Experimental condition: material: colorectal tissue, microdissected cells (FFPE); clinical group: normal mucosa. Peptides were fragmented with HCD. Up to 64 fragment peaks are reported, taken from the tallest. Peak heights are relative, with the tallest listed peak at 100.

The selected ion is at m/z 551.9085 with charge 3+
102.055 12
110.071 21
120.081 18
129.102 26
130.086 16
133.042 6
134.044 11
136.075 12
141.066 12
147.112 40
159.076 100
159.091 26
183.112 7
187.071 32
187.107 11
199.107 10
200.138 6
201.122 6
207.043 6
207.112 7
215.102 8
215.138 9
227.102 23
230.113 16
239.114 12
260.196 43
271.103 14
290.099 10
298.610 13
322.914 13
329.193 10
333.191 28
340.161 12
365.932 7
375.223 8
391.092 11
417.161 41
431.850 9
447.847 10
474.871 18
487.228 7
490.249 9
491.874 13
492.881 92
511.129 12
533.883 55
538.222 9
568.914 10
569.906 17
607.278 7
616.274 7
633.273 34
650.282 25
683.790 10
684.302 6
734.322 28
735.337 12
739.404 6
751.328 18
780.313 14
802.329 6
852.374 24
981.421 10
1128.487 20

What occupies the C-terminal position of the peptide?
It is lysine (K).

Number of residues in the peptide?
Peptide length = 14 residues.

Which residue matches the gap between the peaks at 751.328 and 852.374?
The spacing of 101.046 matches threonine (T), whose residue mass is 101.048.

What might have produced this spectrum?
DATTHFETTC(+57.02)N(+0.98)DIK (high, 99%)

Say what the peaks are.
Imm-E (102.06) | Imm-H (110.07) | Imm-F (120.08) | y1-H2O+ (129.10) | y1-NH3+ (130.09) | Imm-C(cam) (133.04) | y1+ (147.11) | a2+ (159.08) | b2+ (187.07) | internal-TH (239.11) | y2+ (260.20) | internal-TTH (340.16) | y3+ (375.22) | internal-C(+57.02)N(+0.98)D (391.09) | internal-TTHF (487.23) | y4+ (490.25) | y10++ (633.27) | y5+ (650.28) | y12++ (734.32) | y6+ (751.33) | b7+ (802.33) | y7+ (852.37) | y8+ (981.42) | y9+ (1128.49)

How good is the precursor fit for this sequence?
The error is +2.9 ppm, given a calculated m/z of 551.9069.